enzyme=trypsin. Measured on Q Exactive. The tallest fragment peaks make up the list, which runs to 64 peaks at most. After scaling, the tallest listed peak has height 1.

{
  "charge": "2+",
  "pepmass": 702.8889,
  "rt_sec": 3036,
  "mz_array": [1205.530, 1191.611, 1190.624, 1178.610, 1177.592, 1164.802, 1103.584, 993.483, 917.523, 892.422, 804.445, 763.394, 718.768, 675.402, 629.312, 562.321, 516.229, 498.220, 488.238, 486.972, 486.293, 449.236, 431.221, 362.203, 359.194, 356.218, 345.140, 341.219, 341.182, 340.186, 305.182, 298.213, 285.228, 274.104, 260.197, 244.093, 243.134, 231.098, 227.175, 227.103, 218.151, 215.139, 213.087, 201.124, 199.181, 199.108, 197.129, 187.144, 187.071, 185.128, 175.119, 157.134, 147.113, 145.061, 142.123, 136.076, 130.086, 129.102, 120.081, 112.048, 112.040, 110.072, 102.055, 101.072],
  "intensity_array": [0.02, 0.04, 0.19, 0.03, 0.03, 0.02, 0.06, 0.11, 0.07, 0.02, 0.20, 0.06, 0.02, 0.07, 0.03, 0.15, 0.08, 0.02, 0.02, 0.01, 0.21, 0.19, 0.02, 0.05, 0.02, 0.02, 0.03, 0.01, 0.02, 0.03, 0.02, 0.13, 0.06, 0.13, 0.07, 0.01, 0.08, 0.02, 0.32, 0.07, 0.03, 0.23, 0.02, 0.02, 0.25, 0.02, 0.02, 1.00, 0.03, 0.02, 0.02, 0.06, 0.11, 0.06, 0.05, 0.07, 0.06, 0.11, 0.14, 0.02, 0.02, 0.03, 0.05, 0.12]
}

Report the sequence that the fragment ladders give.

Converting the precursor at m/z 702.8889 (2+) to neutral mass gives 1403.763 Da.

y ladder (C-terminus first), start = water + proton (19.018):
y1 147.113: +128.095 = K
y2 218.151: +71.038 = A
y3 305.182: +87.031 = S
y4 362.203: +57.021 = G
y5 449.236: +87.033 = S
y6 562.321: +113.085 = L/I
y7 675.402: +113.081 = L/I
y8 804.445: +129.043 = E
y9 917.523: +113.078 = L/I
y? 1103.584: +186.061 = possibly W, or A + D, or E + G
y? 1190.624: +87.040 = S
MH+ - last y ion: 214.15 = possibly L/I + T

b series, N-terminal end first, starting from the mass of a proton (1.007):
b2 215.139: +214.132 = possibly L/I + T
b4 359.194: +144.055 = possibly G + S
b5 488.238: +129.044 = E

Between the cleavages of b 359.194 and y 1103.584, by the precursor mass: 57.00 = G

So far the sequence reads (214.132 Da)SGELELLSGSAK, with masses in place of the unread parts. Leu and Ile weigh the same, so both are written L.

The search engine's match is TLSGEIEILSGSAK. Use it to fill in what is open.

TL weighs 214.132, for the gap of 214.132.
Total: 1403.751 Da calculated, 1403.763 Da from the precursor.

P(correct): 0.90
Annotation:
187.144 a(2)
227.175 IL internal
199.181 IL-CO internal
215.139 b(2)
804.445 y(8)
449.236 y(5)
1190.624 y(12)
562.321 y(6)
274.104 SGE internal
147.113 y(1)
129.102 y(1)-H2O
243.134 EI internal
917.523 y(9)
675.402 y(7)
1103.584 y(11)
145.061 SG internal
130.086 y(1)-NH3
362.203 y(4)
102.055 imm E
218.151 y(2)
187.071 GE internal
341.182 b(4)-H2O
305.182 y(3)
197.129 b(2)-H2O
359.194 b(4)
201.124 y(2)-NH3
356.218 IEI internal
488.238 b(5)
431.221 y(5)-H2O